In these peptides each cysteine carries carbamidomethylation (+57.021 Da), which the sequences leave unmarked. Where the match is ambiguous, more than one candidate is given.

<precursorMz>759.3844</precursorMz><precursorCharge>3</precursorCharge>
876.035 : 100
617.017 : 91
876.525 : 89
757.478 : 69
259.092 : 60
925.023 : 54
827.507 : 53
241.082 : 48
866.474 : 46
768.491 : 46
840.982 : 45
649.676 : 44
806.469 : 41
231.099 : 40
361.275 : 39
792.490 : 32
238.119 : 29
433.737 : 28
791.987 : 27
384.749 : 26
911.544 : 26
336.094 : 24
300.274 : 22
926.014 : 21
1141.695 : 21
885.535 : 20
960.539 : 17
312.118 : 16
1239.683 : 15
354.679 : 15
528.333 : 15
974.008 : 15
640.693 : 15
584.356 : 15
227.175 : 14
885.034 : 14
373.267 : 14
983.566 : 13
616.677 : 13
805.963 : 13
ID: EEAPAS(ph)PLR(+6)PLYPQIS(ph)PLK(+4) (90%)
Chemical formula: C91[13C]6H154[2H]4N24O34P2 | Protein: Forkhead box protein K1 (FOXK1, P85037) | Neutral mass: 2275.131 Da | Residues the ladder does not order: P4-S6, P7-R9, P10-Y12, P13-S16, P17-K19
Peak annotations: 757.478: y13-H3PO4^2+; 259.092: b2; 925.023: y16-H3PO4^2+; 241.082: b2-H2O; 866.474: y7; 768.491: y7-H3PO4; 840.982: y14-H3PO4^2+; 649.676: y16^3+; 806.469: y13^2+; 231.099: a2; 361.275: y3; 433.737: y7^2+; 384.749: y7-H3PO4^2+; 336.094: int. PAS(ph); 1141.695: y10-H3PO4; 960.539: y17-H3PO4^2+; 312.118: b3-H2O; 1239.683: y10; 974.008: y16^2+; 373.267: int. PLR(+6)

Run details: Species: Homo sapiens. Recorded for this sample: strain: Jurkat (CD22BBz CAR clone) co-incubated with NALM6; material: cells; time: 15 min co-incubation; extract: phosphopeptides (TiO2 and Fe-NTA enrichment); fraction: high pH fraction 5. The proteins were cleaved with trypsin. Fragment spectra were generated by HCD and measured on Q Exactive HF-X.